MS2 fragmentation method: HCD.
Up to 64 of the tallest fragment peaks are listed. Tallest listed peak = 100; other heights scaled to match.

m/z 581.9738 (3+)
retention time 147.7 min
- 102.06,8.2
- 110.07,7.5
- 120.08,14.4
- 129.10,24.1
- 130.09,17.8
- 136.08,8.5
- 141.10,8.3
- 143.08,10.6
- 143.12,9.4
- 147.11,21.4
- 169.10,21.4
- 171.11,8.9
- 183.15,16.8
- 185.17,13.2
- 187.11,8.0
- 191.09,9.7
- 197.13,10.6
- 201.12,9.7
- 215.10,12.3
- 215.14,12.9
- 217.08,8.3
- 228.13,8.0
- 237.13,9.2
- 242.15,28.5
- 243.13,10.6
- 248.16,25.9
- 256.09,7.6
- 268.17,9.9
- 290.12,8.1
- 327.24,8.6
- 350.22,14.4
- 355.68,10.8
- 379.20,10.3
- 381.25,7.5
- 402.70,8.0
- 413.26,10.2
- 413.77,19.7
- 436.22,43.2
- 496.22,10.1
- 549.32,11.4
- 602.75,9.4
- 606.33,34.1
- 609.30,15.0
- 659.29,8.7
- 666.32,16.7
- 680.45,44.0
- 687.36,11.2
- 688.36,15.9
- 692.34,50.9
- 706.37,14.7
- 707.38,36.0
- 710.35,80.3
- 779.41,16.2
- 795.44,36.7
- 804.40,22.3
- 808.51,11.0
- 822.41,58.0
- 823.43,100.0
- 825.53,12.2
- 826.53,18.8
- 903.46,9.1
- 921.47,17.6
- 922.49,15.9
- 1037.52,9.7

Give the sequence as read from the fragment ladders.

The uncharged mass of the precursor at m/z 581.9738 (3+) is 1742.900 Da.

y ions, from the C-terminus, starting at water plus a proton (19.018):
y1 147.11: +128.09 = K
y2 248.16: +101.05 = T
y3 379.20: +131.04 = M
y4 436.22: +57.02 = G
y6 606.33: +170.11 = a gap that fits A + V, or G + L/I (order open)
y7 707.38: +101.05 = T
y8 822.41: +115.03 = D
Last y -> MH+ (whole peptide): 921.50 = an unassigned stretch

b series | from N-terminus | start H+ (1.007):
b? 496.22: +495.21 = an unassigned stretch
b? 609.30: +113.08 = L/I
b? 710.35: +101.05 = T
b? 823.43: +113.08 = L/I
b? 1037.52: +214.09 = a gap that fits D + V (order open)

Between the cleavages of b 823.43 and y 822.41, by the precursor mass: 99.07 = V

So far the sequence reads (495.21 Da)LTLVDT(170.11 Da)GMTK, with masses in place of the unread parts. Each L may be isoleucine.

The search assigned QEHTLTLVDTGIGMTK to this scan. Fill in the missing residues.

QEHT weighs 495.208, for the gap of 495.21.
GI weighs 170.106, for the gap of 170.11.
The peptide's calculated mass is 1742.887 Da.

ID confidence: 99%
What each peak is: 102.06 [imm E] | 110.07 [imm H] | 129.10 [y1-H2O] | 130.09 [y1-NH3] | 143.12 [internal GI-CO] | 147.11 [y1] | 171.11 [internal GI] | 187.11 [internal VD-CO] | 197.13 [internal TL-H2O] | 215.10 [internal VD] | 215.14 [internal TL] | 217.08 [internal DT] | 228.13 [internal GIG] | 248.16 [y2] | 290.12 [internal GMT] | 355.68 [b6++] | 379.20 [y3] | 402.70 [y8-H2O++] | 436.22 [y4] | 496.22 [b4] | 606.33 [y6] | 609.30 [b5] | 692.34 [b6-H2O] | 707.38 [y7] | 710.35 [b6] | 795.44 [a7] | 804.40 [y8-H2O] | 822.41 [y8] | 823.43 [b7] | 903.46 [y9-H2O] | 1037.52 [b9]